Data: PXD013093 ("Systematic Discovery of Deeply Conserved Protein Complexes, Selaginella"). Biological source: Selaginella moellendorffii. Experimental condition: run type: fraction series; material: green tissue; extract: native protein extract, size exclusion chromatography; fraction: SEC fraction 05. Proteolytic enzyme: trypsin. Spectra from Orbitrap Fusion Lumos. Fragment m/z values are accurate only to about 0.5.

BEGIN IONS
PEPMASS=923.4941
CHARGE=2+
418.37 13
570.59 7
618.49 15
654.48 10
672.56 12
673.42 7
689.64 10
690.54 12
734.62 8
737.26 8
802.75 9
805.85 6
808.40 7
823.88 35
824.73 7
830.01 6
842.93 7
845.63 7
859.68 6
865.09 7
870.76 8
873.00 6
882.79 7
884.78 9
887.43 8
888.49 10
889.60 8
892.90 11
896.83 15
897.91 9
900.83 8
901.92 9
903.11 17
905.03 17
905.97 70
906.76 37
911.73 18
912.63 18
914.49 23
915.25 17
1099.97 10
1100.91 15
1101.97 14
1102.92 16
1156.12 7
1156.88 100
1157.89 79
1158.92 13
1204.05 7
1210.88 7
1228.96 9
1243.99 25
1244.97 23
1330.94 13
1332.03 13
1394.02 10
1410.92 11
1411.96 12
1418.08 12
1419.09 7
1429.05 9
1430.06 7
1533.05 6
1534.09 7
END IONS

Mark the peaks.
- 418.37: y4
- 618.49: y6 +TV
- 689.64: y7 +A
- 802.75: y8 +L
- 1156.88: y12
- 1243.99: y13 +S
- 1330.94: y14 +S
- 1418.08: y15 +S
- 1533.05: y16 +D
- 823.88: y17²⁺ +L
- 690.54: b7
- 1228.96: b13
- 1429.05: b15 +TV
- 911.73: b10-H2O
- 1210.88: b13-H2O
- 1410.92: b15-H2O
- 672.56: b7-H2O or y7-NH3
- 914.49: prec-H2O²⁺
- 1157.89: y12+i
- 1244.97: y13+i
- 1332.03: y14+i
- 1419.09: y15+i
- 1430.06: b15+i
- 1534.09: y16+i

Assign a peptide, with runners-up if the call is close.
TVLDSSSPAADLATVGLTK [0.99]

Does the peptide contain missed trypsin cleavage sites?
Count: 0.

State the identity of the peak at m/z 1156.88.
The peak at m/z 1156.88 is assigned to y12, which represents the last 12 residues (PAADLATVGLTK), charge 1+.